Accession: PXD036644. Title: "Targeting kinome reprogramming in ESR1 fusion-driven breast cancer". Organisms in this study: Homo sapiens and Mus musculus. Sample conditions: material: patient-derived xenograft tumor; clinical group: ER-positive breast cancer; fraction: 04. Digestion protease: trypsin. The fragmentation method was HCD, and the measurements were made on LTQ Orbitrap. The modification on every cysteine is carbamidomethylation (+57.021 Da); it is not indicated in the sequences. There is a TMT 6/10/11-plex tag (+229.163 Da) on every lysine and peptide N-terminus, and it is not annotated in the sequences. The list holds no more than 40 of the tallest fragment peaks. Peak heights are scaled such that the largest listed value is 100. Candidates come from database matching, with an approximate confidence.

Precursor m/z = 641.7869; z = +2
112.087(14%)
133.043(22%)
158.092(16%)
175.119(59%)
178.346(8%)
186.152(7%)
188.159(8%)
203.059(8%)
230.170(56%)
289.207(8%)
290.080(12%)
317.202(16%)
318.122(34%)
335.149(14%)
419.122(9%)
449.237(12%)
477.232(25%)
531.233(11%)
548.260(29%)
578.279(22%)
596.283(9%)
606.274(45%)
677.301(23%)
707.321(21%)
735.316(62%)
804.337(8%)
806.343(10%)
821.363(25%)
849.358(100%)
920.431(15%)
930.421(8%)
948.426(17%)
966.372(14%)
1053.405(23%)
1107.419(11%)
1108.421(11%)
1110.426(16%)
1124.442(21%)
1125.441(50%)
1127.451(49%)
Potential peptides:
* SCEENVCR (0.99)
PTMs: only the fixed ones; Theoretical neutral mass: 1281.5645 Da; Matched intensity: 75%; Bond coverage: 7 of 7; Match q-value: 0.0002; Source protein: Protein PRR14L (PRR14L, Q5THK1); Protein's organism: Homo sapiens
Ion assignments: imm(R-17) = 112.087 | imm(C(cam)) = 133.043 | y1-17 = 158.092 | y1 = 175.119 | cleaved tag = 230.170 | a1 = 289.207 | internal-CE = 290.080 | b1 = 317.202 | y2-17 = 318.122 | y2 = 335.149 | internal-CEE = 419.122 | a2 = 449.237 | b2 = 477.232 | y4-17 = 531.233 | y4 = 548.260 | a3 = 578.279 | b3 = 606.274 | y5 = 677.301 | a4 = 707.321 | b4 = 735.316 | y6 = 806.343 | a5 = 821.363 | b5 = 849.358 | a6 = 920.431 | b6-18 = 930.421 | b6 = 948.426 | y7 = 966.372